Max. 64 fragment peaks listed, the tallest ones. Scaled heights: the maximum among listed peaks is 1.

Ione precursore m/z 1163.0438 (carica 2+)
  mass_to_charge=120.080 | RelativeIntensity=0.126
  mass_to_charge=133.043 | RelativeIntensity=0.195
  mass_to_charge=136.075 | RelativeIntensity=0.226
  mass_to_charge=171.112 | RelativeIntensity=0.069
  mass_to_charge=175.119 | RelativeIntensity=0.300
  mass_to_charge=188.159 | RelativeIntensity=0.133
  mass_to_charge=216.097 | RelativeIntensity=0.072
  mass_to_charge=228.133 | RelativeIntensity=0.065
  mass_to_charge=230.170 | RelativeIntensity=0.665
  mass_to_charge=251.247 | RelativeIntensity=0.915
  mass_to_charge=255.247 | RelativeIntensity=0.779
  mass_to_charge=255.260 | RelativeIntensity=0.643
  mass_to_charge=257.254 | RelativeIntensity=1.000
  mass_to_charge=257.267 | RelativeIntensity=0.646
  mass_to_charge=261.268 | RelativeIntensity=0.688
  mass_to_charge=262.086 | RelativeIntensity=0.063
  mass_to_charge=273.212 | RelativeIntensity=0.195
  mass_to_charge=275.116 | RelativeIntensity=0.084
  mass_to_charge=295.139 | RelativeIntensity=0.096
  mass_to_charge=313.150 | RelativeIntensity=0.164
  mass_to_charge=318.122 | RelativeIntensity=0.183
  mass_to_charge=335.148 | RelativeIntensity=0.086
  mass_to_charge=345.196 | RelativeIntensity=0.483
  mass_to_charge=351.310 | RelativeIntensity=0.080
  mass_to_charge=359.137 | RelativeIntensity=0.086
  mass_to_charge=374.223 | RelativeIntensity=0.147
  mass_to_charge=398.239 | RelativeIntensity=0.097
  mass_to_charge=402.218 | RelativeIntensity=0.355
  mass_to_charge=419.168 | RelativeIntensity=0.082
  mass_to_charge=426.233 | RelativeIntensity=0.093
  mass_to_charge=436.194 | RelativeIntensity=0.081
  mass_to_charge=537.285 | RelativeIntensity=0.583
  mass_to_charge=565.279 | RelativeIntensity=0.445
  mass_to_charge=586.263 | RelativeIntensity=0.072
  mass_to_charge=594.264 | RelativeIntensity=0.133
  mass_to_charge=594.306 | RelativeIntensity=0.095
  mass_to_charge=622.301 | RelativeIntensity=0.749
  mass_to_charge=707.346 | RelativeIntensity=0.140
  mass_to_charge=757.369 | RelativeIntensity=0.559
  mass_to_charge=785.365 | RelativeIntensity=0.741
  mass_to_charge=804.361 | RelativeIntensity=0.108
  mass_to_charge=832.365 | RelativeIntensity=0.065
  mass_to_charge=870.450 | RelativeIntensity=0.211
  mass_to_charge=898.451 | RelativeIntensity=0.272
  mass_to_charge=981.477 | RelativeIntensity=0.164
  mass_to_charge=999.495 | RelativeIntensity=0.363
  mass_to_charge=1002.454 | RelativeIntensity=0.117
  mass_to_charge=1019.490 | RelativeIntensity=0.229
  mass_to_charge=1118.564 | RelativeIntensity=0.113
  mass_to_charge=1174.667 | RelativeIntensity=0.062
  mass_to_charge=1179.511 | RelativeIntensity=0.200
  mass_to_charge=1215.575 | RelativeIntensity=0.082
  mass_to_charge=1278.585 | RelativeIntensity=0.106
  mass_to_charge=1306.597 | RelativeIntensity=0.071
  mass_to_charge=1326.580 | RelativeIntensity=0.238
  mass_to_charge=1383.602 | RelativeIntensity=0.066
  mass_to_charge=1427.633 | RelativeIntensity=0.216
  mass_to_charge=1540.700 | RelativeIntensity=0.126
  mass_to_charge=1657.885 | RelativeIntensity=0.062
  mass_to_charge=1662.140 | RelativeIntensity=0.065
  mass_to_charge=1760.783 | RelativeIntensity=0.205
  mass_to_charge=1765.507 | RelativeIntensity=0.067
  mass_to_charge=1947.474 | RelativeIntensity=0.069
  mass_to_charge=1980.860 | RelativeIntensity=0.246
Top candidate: (tmt)-DGYGYLTFC(cam)PTNLGTTC(cam)R (0.99)
Molecular formula: C98[13C]4H154N25[15N]O32S2
Calculated mass: 2324.0768 Da
Precursor mass error: -1.6 ppm
Bonds covered: 14 of 17
Protein: Arginine kinase (MGAL_10B039074, A0A8B6G3L2)
Protein positions: 279-296
Protein's organism: Mytilus galloprovincialis
Fragment annotation: 175.12 = y1 +R; 335.15 = y2 +C(cam); 436.19 = y3 +T; 594.26 = y5 +GT; 707.35 = y6 +L; 1019.49 = y9 +PTN; 1179.51 = y10 +C(cam); 1326.58 = y11 +F; 1427.63 = y12 +T; 1540.70 = y13 +L; 1760.78 = y15 +GY; 1980.86 = y17 +GY; 345.20 = b1 +(tmt)-D; 402.22 = b2 +G; 565.28 = b3 +Y; 622.30 = b4 +G; 785.37 = b5 +Y; 898.45 = b6 +L; 999.50 = b7 +T; 1306.60 = b9 +FC(cam); 318.12 = y2-NH3; 419.17 = y3-NH3; 804.36 = y7-NH3; 1002.45 = y9-NH3; 981.48 = b7-H2O; 374.22 = a2; 537.29 = a3; 594.31 = a4; 757.37 = a5; 870.45 = a6; 171.11 = internal LG; 216.10 = internal TN; 228.13 = internal NL; 262.09 = internal TC(cam); 295.14 = internal PTN-H2O; 313.15 = internal PTN; 359.14 = internal C(cam)PT; 426.23 = internal PTNL; 120.08 = Imm-F; 133.04 = Imm-C(cam); 136.08 = Imm-Y; 230.17 = whole tag

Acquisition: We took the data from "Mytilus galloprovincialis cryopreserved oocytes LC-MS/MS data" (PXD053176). Taxonomy: Mytilus galloprovincialis. Conditions of this sample: material: oocytes; multiplexed conditions: seawater control, DMSO 1.5 M, ethylene glycol 1.5 M, each cryoprotectant with flash freezing or monitored slow freezing; fraction: 5. The sample was digested using trypsin. Analysis was carried out on LTQ Orbitrap Elite.